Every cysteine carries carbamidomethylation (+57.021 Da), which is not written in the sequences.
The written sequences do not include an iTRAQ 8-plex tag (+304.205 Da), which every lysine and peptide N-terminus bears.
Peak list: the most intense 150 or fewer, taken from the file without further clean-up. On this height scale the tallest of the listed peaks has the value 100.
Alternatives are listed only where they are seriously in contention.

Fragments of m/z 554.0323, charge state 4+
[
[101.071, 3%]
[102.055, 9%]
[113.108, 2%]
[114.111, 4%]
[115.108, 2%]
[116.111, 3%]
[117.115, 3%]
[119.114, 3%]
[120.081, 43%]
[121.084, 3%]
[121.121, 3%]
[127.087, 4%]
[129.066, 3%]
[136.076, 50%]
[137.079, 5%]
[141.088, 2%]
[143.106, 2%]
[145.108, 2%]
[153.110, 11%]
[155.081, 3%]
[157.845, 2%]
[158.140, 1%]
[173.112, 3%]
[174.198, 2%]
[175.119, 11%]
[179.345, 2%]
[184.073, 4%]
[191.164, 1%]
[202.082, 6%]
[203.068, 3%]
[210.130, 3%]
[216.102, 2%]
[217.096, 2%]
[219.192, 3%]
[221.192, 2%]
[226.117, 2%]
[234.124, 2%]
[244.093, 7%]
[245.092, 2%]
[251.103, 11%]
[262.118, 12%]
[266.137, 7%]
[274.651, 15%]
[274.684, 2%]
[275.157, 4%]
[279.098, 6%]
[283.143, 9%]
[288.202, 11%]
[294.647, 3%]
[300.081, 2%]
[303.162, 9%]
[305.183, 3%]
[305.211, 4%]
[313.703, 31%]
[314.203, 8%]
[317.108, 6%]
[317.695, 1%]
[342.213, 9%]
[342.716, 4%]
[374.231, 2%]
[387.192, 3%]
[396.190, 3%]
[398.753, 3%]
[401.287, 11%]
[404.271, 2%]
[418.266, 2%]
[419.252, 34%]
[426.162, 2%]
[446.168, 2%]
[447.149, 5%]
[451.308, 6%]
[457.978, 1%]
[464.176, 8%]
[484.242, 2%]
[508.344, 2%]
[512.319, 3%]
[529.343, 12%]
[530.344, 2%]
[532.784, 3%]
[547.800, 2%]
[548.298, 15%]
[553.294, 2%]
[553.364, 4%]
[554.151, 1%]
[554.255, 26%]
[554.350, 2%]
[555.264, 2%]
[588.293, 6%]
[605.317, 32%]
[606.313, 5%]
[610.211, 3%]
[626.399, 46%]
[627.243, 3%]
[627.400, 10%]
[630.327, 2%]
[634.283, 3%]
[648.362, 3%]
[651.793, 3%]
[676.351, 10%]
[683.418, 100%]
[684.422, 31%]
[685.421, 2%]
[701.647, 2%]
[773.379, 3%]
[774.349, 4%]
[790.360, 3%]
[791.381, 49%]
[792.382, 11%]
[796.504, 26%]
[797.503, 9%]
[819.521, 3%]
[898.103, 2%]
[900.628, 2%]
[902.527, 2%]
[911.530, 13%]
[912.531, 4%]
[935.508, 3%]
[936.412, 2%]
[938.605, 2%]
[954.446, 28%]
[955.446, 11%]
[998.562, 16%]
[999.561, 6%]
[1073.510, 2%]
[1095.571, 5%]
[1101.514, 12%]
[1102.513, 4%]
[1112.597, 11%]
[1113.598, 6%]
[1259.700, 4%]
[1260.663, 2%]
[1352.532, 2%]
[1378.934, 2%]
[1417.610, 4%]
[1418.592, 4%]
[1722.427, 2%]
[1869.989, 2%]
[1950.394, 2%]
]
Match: NEGADYFNSDIGPQILR
Conf.: 99%
Mods: only the fixed ones; Monoisotopic mass: 2212.1067 Da; Precursor error: -3.0 ppm; Explained intensity: 74%; Bond coverage: 16 of 16; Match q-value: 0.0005; From protein: Ribulose bisphosphate carboxylase large chain (rbcL, Q9TK52); Residues: 435-451; Organism: Phaeodactylum tricornutum; Measured neutral mass: 2212.100 Da; Residues the ladder does not order: none
Interpreted peaks: immonium Q 101.071 | immonium E 102.055 | reporter ion 113.108 | reporter ion 114.111 | reporter ion 115.108 | reporter ion 116.111 | reporter ion 117.115 | reporter ion 119.114 | reporter ion 121.121 | internal GP-CO 127.087 | internal GA 129.066 | immonium Y 136.076 | immonium Y+i 137.079 | internal GP 155.081 | y1 175.119 | internal NS-H2O 184.073 | internal NS 202.082 | internal SD 203.068 | internal PQ 226.117 | internal FN-CO 234.124 | internal GAD 244.093 | internal DY-CO 251.103 | internal FN 262.118 | internal DY 279.098 | y2 288.202 | intact tag 305.211 | y5²⁺ 313.703 | y5²⁺+i 314.203 | internal NSD 317.108 | y6²⁺ 342.213 | y6²⁺+i 342.716 | y7²⁺ 398.753 | y3 401.287 | b1 419.252 | internal DYF 426.162 | internal FNSD 464.176 | y4-NH3 512.319 | y4 529.343 | y4+i 530.344 | y10-H2O²⁺ 547.800 | b2 548.298 | b3-NH3 588.293 | b3 605.317 | y5 626.399 | y5+i 627.400 | a4 648.362 | b4 676.351 | y6 683.418 | y6+i 684.422 | y6+2i 685.421 | b5-H2O 773.379 | b5-NH3 774.349 | b5 791.381 | b5+i 792.382 | y7 796.504 | y7+i 797.503 | y8 911.530 | y8+i 912.531 | b6 954.446 | b6+i 955.446 | y9 998.562 | y9+i 999.561 | y10-NH3 1095.571 | b7 1101.514 | b7+i 1102.513 | y10 1112.597 | y10+i 1113.598 | b10 1417.610

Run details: Organism of origin: Phaeodactylum tricornutum. Sample details: material: cells. Digestion of the proteins employed trypsin. MS instrument: LTQ Orbitrap Velos.